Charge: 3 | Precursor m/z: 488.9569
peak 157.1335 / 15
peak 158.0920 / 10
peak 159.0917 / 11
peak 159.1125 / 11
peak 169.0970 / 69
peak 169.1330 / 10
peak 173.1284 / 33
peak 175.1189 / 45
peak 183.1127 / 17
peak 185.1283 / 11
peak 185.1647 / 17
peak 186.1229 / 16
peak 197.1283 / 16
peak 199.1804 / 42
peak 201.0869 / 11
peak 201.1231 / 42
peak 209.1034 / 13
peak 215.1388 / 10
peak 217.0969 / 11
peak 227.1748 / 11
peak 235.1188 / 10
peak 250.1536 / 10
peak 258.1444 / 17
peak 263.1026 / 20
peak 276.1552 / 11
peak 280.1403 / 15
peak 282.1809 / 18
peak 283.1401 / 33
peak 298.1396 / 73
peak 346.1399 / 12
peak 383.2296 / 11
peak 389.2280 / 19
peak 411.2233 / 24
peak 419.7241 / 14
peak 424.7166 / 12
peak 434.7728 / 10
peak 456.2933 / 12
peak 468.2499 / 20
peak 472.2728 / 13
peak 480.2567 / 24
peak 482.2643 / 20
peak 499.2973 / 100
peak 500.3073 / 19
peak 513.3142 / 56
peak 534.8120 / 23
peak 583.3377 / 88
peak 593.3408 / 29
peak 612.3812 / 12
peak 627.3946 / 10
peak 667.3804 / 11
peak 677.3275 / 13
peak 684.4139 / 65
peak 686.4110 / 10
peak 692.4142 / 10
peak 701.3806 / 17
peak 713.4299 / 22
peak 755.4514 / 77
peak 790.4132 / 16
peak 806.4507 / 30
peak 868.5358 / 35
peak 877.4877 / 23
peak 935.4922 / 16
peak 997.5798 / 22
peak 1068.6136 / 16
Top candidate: LSVPAELAGKPVQR - 0.99
Formula: C65H113N19O19; Calculated mass: 1463.8460 Da; Error: +1.9 ppm; Explained intensity: 54%; From protein: Uncharacterized protein (SPO2964, Q5LP84); Residues: 99-112; Species: Ruegeria pomeroyi; Measured neutral mass: 1463.849 Da; Order not fixed by the main ion series: L1-S2, P11-Q13
Peak identities: 175.12 (y1+) | 499.30 (y4+) | 250.15 (y4++) | 627.39 (y5+) | 684.41 (y6+) | 755.45 (y7+) | 868.54 (y8+) | 434.77 (y8++) | 997.58 (y9+) | 1068.61 (y10+) | 534.81 (y10++) | 583.34 (y11++) | 389.23 (y11+++) | 201.12 (b2+) | 158.09 (y1-NH3+) | 183.11 (b2-H2O+) | 282.18 (b3-H2O+) | 173.13 (a2+) | 157.13 (int LA-CO) | 169.13 (int VP-CO) | 185.13 (int LA) | 186.12 (int GK) | 197.13 (int VP) | 201.09 (int AE) | 298.14 (int PAE) | 411.22 (int PAEL) | 482.26 (int PAELA)
Another precursor seems to contribute: PANVLFSAR (2+, m/z 487.77): 169.10 (b2+) | 283.14 (b3+) | 480.26 (y4+) | 593.34 (y5+) | 806.45 (y7+) | 877.49 (y8+)

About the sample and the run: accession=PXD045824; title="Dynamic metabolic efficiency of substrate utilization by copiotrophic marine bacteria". Species listed for the study: Alteromonas macleodii and Ruegeria pomeroyi DSS-3. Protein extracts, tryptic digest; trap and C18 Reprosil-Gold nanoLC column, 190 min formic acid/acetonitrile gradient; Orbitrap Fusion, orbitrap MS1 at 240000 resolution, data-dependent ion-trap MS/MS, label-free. The sample: strain: DSS-3; material: cells; medium: glucose + acetate. Enzymatic digestion was performed using trypsin. The instrument used was Orbitrap Fusion.